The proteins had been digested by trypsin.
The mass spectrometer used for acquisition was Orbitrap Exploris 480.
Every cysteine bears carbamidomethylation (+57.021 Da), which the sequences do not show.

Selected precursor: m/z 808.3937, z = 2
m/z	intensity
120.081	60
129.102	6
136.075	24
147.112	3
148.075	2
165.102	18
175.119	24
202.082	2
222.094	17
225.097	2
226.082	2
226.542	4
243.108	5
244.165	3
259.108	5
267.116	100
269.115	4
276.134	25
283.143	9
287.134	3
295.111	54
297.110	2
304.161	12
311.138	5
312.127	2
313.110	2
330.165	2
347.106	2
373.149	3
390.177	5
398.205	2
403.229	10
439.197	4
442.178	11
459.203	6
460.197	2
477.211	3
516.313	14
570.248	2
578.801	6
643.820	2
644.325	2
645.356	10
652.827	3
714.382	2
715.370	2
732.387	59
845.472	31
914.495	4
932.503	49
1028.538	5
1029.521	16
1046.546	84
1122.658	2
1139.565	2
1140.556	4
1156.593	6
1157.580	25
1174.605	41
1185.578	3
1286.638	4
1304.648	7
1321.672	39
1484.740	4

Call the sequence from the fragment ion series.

The precursor ion (m/z 808.3937, charge 2+) has a neutral mass of 1614.773 Da.

y ladder as read from the C-terminus, with water plus a proton (19.018) as the base:
y1 175.119: +156.101 = R
y2 304.161: +129.042 = E
y3 403.229: +99.068 = V
y4 516.313: +113.084 = L/I
y5 645.356: +129.043 = E
y6 732.387: +87.031 = S
y7 845.472: +113.085 = L/I
y8 932.503: +87.031 = S
y9 1046.546: +114.043 = N
y10 1174.605: +128.059 = Q
y11 1321.672: +147.067 = F
y12 1484.740: +163.068 = Y
The whole peptide (MH+) lies 131.04 above the last y ion, matching M

Starting from a proton (1.007), the b series reads from the N-terminus:
b2 295.111: +294.104 = tentatively F + M(+15.99), or M + Y, order unknown
b3 442.178: +147.067 = F

MYFQNSISELVER, calculated mass 1614.771 Da, is the peptide that was matched. The ladders do not distinguish L from I.

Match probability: 0.99
Matched peaks:
- 267.116: a2
- 1046.546: y9
- 120.081: imm(F)
- 732.387: y6
- 295.111: b2
- 932.503: y8
- 1174.605: y10
- 1321.672: y11
- 845.472: y7
- 1157.580: y10-NH3
- 276.134: int(FQ)
- 136.075: imm(Y)
- 175.119: y1
- 1029.521: y9-NH3
- 516.313: y4
- 304.161: y2
- 442.178: b3
- 645.356: y5
- 403.229: y3
- 283.143: int(YF-CO)
- 1304.648: y11-NH3
- 578.801: y10-H2O(2+)
- 1156.593: y10-H2O
- 243.108: int(QN)
- 1028.538: y9-H2O
- 390.177: int(FQN)
- 311.138: int(YF)
- 1484.740: y12
- 439.197: int(YFQ)
- 914.495: y8-H2O
- 477.211: int(FQNS)
- 287.134: y2-NH3
- 652.827: y11-NH3(2+)
- 202.082: int(NS)
- 714.382: y6-H2O
- 330.165: int(ISE)